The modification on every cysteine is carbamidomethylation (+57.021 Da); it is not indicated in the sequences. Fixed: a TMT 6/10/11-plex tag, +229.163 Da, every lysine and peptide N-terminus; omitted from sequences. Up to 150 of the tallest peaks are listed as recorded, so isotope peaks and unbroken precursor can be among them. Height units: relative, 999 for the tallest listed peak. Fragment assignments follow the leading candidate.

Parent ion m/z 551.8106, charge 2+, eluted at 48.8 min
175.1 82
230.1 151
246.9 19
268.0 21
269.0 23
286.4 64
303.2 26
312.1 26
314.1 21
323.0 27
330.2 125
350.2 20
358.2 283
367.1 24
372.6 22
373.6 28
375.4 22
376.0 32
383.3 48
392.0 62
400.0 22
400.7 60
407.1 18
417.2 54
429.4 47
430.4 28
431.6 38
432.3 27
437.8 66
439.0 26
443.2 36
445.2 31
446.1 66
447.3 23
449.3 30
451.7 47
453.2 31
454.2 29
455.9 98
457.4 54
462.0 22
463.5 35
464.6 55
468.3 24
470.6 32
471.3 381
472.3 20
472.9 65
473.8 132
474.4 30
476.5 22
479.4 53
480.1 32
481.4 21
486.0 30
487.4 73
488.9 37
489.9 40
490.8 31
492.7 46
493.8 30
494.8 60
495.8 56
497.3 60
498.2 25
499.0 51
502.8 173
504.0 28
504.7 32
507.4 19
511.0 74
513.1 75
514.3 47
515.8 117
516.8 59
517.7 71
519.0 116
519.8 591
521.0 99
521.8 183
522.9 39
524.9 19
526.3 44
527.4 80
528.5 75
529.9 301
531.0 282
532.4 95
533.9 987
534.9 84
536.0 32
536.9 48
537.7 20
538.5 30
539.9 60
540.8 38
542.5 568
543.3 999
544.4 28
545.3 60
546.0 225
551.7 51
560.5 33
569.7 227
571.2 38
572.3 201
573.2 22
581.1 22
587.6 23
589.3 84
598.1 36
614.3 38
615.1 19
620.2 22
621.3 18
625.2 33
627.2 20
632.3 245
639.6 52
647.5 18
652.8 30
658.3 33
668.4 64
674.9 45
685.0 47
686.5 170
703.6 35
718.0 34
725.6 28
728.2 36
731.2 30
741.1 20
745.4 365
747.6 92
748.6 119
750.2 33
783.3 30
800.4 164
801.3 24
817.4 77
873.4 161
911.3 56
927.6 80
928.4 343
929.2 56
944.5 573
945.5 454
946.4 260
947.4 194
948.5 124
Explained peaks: 175.1 is y1 +R | 303.2 is y2 +Q | 417.2 is y3 +N | 632.3 is y5 +TN | 745.4 is y6 +I | 358.2 is b1 +Q | 471.3 is b2 +I | 572.3 is b3 +T | 686.5 is b4 +N | 800.4 is b5 +N | 928.4 is b6 +Q | 614.3 is y5-H2O | 330.2 is a1 | 542.5 is prec-H2O++ | 472.3 is b2 isotope | 573.2 is b3 isotope | 801.3 is b5 isotope | 929.2 is b6 isotope
Putative IDs:
* QITNNQR | 0.99
PTMs: only the fixed ones | Elemental formula: C42[13C]4H80N15[15N]O15 | Calculated monoisotopic mass: 1101.6094 Da | Precursor mass error: -2.5 ppm | Intensity explained: 22% | Observed mass: 1101.607 Da | Cleavage: one end was not made by the enzyme | Order not fixed by the main ion series: none

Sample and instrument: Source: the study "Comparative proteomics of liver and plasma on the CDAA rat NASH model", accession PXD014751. Organism of origin: Rattus norvegicus. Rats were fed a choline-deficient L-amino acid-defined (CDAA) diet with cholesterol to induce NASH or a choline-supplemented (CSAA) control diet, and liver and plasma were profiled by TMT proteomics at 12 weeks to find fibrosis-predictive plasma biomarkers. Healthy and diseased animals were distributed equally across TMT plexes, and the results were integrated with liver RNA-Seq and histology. Conditions of this sample: strain: Han Wistar (RjHan:WI); time: 12 weeks on diet; diet: CDAA and CSAA animals mixed in one TMT plex. Digestion of the proteins employed trypsin. Spectra from Orbitrap Fusion Lumos, fragmentation method CID. Fragment m/z values are accurate only to about 0.5.